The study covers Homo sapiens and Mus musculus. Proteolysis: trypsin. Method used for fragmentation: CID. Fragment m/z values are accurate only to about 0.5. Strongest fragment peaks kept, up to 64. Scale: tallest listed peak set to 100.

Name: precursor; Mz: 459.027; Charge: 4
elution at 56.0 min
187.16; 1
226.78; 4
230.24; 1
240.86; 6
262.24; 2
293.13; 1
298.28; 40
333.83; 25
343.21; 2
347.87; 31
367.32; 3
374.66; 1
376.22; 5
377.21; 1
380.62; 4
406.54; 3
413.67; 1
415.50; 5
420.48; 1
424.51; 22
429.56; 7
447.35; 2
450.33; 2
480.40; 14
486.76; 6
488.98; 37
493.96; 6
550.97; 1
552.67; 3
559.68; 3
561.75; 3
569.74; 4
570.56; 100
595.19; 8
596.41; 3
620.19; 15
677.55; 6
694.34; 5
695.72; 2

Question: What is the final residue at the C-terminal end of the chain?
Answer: K = lysine.

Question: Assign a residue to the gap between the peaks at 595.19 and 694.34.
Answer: That is a gap of 99.15, so it matches valine (V) (residue mass 99.07).

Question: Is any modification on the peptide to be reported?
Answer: Yes. Present: a TMT 6/10/11-plex tag on the N-terminus, a TMT 6/10/11-plex tag on K8 and a TMT 6/10/11-plex tag on K9.

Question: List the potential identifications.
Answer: (tmt)-LHDVYENK(tmt)K(tmt)
Confidence in the match: very strong
Competing matches: none

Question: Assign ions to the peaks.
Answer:
- b3++, 298.28
- b1+, 343.21
- b4++, 347.87
- y2++, 367.32
- y1+, 376.22
- y1+ isotope, 377.21
- y3++, 424.51
- y4++, 488.98
- b6++, 493.96
- y5++, 570.56
- b3+, 595.19
- y6++, 620.19
- y7++, 677.55
- b4+, 694.34

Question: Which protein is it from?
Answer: Serine/threonine-protein kinase BRSK1 (BRSK1, Q8TDC3, Homo sapiens), residues 96 to 104 (not unique: other genes encoding it, 3).

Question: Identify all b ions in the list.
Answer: b1, b3, b4 and b6.

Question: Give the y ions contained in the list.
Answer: y1, y2, y3, y4, y5, y6 and y7.